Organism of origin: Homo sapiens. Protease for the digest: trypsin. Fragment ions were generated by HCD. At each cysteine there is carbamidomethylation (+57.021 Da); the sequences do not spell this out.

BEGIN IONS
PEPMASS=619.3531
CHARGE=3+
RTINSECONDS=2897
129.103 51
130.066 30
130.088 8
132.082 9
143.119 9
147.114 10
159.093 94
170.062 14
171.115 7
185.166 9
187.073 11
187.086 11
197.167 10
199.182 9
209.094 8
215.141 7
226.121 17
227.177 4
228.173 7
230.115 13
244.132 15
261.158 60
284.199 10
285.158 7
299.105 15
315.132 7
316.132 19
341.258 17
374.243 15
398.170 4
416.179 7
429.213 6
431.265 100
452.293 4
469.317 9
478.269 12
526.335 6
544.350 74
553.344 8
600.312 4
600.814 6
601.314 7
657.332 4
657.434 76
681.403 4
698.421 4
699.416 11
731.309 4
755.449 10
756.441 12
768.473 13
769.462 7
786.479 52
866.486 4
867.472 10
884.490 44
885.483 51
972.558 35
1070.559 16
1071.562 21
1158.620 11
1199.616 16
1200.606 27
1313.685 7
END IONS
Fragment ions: 147.114 y1, 261.158 y2, 374.243 y3, 431.265 y4, 544.350 y5, 657.434 y6, 786.479 y7, 972.558 y8, 1158.620 y10, 228.173 b2, 341.258 b3, 469.317 b4, 698.421 b6, 755.449 b7, 884.490 b8, 1199.616 b10, 600.312 b10++, 129.103 y1-H2O, 130.088 y1-NH3, 244.132 y2-NH3, 768.473 y7-H2O, 478.269 y8-NH3++, 452.293 b4-NH3, 553.344 b5-NH3, 681.403 b6-NH3, 866.486 b8-H2O, 867.472 b8-NH3, 143.119 internal LG-CO, 171.115 internal LG, 187.073 internal GE, 199.182 internal LL-CO, 227.177 internal LL, 230.115 internal QT, 284.199 internal LLG, 285.158 internal GIN, 315.132 internal QGE, 316.132 internal EW, 416.179 internal TQGE, 429.213 internal WEL, 159.093 imm. W
Best candidate: KVIQTQGEWELLGINK
Confidence: 99%
Modifications: none; Elemental formula: C84H138N22O25; Monoisotopic mass: 1855.0203 Da; Share of listed intensity explained: 74%; Species: Homo sapiens; Measured neutral mass: 1855.037 Da